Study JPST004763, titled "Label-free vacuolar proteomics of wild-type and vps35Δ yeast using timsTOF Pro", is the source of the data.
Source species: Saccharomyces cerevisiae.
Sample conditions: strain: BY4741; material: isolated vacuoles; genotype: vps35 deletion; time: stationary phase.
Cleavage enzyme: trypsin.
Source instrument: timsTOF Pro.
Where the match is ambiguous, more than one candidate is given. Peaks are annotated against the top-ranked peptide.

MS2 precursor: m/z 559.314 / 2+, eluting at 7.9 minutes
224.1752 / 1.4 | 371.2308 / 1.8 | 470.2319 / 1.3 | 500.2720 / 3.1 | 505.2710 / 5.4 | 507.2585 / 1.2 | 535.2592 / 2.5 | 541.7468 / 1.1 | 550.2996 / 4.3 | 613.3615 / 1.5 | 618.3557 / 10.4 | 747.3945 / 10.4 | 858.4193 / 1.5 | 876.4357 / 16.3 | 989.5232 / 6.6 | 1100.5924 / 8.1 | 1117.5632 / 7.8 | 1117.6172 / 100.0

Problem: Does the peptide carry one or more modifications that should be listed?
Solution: No, nothing to report.

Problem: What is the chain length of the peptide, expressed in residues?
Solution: It has 9 residues.

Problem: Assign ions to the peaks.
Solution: y4 = 505.2710; y5 = 618.3557; y6 = 747.3945; y7 = 876.4357; y8 = 989.5232; b3 = 371.2308; b4 = 500.2720; b5 = 613.3615; y7-18 = 858.4193; b2-18 = 224.1752; parent-18^2 = 550.2996; parent = 1117.6172

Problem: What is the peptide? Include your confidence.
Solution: KIEEIQTTR
Probability correct: 99%

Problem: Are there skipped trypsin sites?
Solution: 1: after K1.